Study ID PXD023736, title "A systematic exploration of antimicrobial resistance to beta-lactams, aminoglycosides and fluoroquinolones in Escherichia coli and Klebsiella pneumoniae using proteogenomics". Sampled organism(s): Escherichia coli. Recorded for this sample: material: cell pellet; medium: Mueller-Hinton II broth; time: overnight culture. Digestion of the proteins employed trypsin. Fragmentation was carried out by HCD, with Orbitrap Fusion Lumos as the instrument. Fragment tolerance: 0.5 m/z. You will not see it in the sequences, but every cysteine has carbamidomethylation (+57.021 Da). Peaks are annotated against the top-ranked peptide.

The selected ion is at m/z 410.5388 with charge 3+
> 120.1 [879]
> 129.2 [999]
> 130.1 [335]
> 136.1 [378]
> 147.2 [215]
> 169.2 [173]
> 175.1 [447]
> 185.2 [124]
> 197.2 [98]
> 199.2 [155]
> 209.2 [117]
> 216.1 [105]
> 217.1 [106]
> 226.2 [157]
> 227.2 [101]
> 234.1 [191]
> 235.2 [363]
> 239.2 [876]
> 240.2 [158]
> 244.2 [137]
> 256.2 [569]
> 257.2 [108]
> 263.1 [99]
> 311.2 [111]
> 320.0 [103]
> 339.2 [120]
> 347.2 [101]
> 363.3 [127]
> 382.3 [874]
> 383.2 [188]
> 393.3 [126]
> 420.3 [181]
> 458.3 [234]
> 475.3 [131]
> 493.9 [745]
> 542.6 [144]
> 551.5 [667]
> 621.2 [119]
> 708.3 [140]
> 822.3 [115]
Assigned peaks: 175.1 is y1 +R; 475.3 is y4 +GSR; 320.0 is y5 2+ +Y; 420.3 is y7 2+ +NS; 493.9 is y8 2+ +F; 551.5 is y9 2+ +D; 244.2 is b2 +KD; 458.3 is y4-NH3; 226.2 is b2-H2O; 216.1 is a2; 363.3 is y6 2+ or a3; 120.1 is imm F; 136.1 is imm Y
Interpretation: KDFNSYGSRR - 99%
Theoretical neutral mass: 1228.5949 Da; Precursor mass error: -0.3 ppm; Share of listed intensity explained: 39%; Bonds covered: 6 of 9; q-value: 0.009; Protein match: Aconitate hydratase A (acnA, P25516); Species: Escherichia coli; Neutral mass: 1228.595 Da; Stretches of unproven order: N4-S5, G7-R9